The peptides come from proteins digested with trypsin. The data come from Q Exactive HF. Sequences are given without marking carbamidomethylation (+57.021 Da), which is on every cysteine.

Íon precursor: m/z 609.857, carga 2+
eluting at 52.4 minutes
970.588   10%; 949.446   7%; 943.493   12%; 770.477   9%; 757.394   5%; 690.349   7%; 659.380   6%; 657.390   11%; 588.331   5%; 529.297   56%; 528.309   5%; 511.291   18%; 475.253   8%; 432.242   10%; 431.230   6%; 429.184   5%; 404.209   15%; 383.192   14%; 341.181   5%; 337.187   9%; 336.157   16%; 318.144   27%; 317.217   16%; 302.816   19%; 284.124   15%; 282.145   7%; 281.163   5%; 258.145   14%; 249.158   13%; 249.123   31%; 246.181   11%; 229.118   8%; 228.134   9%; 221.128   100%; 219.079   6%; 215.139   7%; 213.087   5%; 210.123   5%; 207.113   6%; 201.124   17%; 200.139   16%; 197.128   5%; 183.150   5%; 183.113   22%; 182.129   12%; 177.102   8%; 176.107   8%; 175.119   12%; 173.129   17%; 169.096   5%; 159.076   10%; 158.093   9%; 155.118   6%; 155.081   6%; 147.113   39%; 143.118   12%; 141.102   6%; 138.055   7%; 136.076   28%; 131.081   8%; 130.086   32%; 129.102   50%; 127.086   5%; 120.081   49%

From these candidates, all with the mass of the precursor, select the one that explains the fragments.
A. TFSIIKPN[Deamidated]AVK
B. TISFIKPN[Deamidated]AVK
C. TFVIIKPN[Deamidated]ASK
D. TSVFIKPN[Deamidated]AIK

A, which is TFSIIKPN[Deamidated]AVK.

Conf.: 0.99
Matched peaks:
y1: 147.113
y2: 246.181
y3: 317.217
y4: 432.242
y5: 529.297
y6: 657.390
y7: 770.477
y9: 970.588
b2: 249.123
b3: 336.157
y1-H2O: 129.102
y1-NH3: 130.086
b3-H2O: 318.144
b4-H2O: 431.230
a2: 221.128
internal SI-CO: 173.129
internal SI-H2O: 183.113
internal SI: 201.124
internal PN[Deamidated]: 213.087
internal PN[Deamidated]A: 284.124
internal KPN[Deamidated]: 341.181
internal PN[Deamidated]AV: 383.192
imm. F: 120.081